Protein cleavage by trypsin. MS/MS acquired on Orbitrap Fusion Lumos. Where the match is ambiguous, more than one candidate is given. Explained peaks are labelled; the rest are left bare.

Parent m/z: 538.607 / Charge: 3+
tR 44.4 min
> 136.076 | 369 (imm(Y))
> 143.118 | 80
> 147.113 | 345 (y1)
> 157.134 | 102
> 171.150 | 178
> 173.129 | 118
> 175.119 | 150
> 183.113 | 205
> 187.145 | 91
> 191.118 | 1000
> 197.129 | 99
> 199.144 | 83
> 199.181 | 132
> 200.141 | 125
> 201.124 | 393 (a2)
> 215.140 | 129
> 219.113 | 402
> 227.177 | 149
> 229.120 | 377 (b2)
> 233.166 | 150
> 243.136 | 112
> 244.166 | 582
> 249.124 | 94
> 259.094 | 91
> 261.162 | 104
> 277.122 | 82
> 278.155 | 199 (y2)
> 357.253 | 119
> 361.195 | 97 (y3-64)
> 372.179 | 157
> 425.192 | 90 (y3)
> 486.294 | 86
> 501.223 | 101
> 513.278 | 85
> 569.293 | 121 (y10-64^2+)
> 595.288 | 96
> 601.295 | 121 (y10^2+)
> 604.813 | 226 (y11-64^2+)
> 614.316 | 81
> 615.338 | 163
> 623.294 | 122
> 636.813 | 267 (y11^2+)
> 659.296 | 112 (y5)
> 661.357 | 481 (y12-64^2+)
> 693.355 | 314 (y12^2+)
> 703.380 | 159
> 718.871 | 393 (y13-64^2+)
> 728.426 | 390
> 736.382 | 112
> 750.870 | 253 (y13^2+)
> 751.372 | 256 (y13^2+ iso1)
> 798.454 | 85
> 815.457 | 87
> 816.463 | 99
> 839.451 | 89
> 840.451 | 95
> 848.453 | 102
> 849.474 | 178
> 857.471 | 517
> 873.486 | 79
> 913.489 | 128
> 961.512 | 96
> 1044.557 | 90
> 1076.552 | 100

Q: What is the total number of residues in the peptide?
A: It contains 14 residues.

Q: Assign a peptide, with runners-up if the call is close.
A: LDLAGRDLTAYM(ox)MK (good)

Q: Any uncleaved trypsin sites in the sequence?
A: 1; cleavage was missed after R6.

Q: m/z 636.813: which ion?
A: The peak at m/z 636.813 is y11^2+: the last 11 residues (AGRDLTAYMMK), charge 2+.

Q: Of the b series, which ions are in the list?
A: b2.

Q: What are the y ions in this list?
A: y1, y2, y3, y5, y10, y11, y12 and y13.